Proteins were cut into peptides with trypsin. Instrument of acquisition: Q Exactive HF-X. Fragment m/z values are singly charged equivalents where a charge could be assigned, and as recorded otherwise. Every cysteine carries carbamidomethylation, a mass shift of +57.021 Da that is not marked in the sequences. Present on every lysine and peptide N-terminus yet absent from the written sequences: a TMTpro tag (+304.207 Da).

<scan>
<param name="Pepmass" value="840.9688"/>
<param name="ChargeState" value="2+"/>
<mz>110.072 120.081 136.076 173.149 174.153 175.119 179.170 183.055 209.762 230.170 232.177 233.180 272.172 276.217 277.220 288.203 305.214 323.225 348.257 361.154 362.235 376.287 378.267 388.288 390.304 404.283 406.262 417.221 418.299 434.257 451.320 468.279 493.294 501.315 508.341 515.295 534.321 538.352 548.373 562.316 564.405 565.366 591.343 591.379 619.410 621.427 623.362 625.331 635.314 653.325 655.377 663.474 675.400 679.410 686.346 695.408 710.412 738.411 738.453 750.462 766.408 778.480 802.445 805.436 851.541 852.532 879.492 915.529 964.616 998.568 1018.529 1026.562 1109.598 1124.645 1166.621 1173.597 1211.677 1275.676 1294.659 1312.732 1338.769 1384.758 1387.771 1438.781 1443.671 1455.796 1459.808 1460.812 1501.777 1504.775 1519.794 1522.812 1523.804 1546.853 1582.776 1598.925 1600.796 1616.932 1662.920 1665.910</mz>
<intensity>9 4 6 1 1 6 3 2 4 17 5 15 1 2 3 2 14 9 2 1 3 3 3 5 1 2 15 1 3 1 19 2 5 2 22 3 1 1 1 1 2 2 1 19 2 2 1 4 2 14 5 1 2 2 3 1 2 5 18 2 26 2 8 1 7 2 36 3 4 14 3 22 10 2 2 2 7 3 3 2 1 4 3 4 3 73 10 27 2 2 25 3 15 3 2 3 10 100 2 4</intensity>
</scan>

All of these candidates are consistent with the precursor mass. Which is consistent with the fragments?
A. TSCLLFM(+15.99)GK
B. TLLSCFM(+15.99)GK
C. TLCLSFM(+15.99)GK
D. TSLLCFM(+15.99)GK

A
In terms of matched b and y ions, the counts are 13 for A, 9 for B, 9 for C and 10 for D.

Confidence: 99%
Peaks accounted for: b5 (879.49), b4 (766.41), b6 (1026.56), y2 (508.34), y3-64 (591.38), y1 (451.32), b1 (406.26), a6 (998.57), tag ion (305.21), b3 (653.33), b7-64 (1109.60), y4 (802.45), y8-64 (1211.68), b2 (493.29), y3 (655.38), a4 (738.41), a3 (625.33), y6-64 (964.62), immonium F (120.08), y5 (915.53), y8 (1275.68), a1 (378.27), b7 (1173.60), y7-64 (1124.65), b8-64 (1166.62), b3-18 (635.31), int SCL (361.15)